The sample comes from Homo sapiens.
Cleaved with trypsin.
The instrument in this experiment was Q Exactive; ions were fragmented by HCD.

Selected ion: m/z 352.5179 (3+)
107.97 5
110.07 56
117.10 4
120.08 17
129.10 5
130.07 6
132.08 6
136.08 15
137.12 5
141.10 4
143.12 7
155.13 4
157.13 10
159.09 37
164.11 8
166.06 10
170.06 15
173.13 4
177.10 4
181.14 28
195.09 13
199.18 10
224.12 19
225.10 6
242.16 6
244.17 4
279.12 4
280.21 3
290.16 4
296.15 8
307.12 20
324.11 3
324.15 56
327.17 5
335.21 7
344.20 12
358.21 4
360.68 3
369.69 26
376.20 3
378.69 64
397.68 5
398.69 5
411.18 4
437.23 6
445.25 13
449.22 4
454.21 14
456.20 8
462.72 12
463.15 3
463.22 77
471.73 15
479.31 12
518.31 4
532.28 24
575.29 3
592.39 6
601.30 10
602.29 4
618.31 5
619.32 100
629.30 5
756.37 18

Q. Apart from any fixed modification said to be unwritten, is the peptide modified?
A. Yes, report a heavy SILAC label on R8.

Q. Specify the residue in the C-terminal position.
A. Arginine (R).

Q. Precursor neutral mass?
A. Computed: 1054.532 Da. Method: (m/z − 1.00728) × 3.

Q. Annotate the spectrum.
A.
m/z 110.07: imm. H
m/z 136.08: imm. Y
m/z 159.09: imm. W
m/z 164.11: y1-NH3
m/z 181.14: y1
m/z 225.10: internal HS
m/z 296.15: internal WH-CO
m/z 324.15: internal WH
m/z 327.17: y2-NH3
m/z 344.20: y2
m/z 369.69: y6-H2O 2+
m/z 378.69: y6 2+
m/z 411.18: internal WHS
m/z 437.23: b3
m/z 445.25: y3
m/z 462.72: y7-H2O 2+
m/z 463.22: y7-NH3 2+
m/z 471.73: y7 2+
m/z 532.28: y4
m/z 601.30: y5-H2O
m/z 602.29: y5-NH3
m/z 619.32: y5
m/z 756.37: y6

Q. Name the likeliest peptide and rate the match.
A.
- IWHSSTYR[Label:13C(6)] | 0.99

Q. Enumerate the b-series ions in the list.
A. b3.